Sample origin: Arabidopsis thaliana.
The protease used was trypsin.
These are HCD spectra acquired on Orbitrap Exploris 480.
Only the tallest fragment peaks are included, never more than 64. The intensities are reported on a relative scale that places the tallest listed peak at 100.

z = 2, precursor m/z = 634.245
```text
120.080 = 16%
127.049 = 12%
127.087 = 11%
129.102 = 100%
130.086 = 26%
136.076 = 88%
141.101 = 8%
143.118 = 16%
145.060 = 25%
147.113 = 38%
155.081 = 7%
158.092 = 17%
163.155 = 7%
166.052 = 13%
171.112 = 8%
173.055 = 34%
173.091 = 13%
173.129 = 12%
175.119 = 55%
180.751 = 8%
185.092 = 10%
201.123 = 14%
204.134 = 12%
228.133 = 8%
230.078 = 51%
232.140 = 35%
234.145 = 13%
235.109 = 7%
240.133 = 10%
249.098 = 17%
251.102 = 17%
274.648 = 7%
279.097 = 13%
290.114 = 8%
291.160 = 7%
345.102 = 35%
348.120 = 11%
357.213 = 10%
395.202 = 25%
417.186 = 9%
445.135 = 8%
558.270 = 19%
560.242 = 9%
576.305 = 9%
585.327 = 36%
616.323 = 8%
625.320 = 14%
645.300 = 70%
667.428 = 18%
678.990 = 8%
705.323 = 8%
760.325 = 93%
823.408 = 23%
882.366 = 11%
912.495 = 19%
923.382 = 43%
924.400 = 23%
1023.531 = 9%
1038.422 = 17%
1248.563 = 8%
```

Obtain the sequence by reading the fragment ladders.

Charge 2+ and m/z 634.245 put the neutral mass of the precursor at 1266.475 Da.

Starting from water plus a proton (19.018), the y series reads from the C-terminus:
y1 175.119: +156.101 = R
y2 232.140: +57.021 = G
y3 395.202: +163.062 = Y
y4 558.270: +163.068 = Y
y5 645.300: +87.030 = S
y6 760.325: +115.025 = D
y7 923.382: +163.057 = Y
y8 1038.422: +115.040 = D
Step from the last y ion to MH+: 229.06 = a gap that fits D + N (order open)

b ladder as read from the N-terminus, with a proton (1.007) as the base:
b2 173.055: +172.048 = a gap that fits D + G (order open)
b3 230.078: +57.023 = G
b4 345.102: +115.024 = D

Reading, N- to C-terminus: [gap 172.048]GDYDSYYGR (unresolved stretches are given as masses).

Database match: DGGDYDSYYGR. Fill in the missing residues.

DG accounts for the 172.048 gap (calc. 172.048).
Whole peptide: calculated 1266.479 Da, measured 1266.475.

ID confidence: almost certain
Labelled peaks:
760.33,y6
136.08,imm. Y
645.30,y5
175.12,y1
230.08,b3
923.38,y7
345.10,b4
232.14,y2
173.06,b2
145.06,a2
395.20,y3
558.27,y4
158.09,y1-NH3
251.10,int. SY
1038.42,y8
279.10,int. DY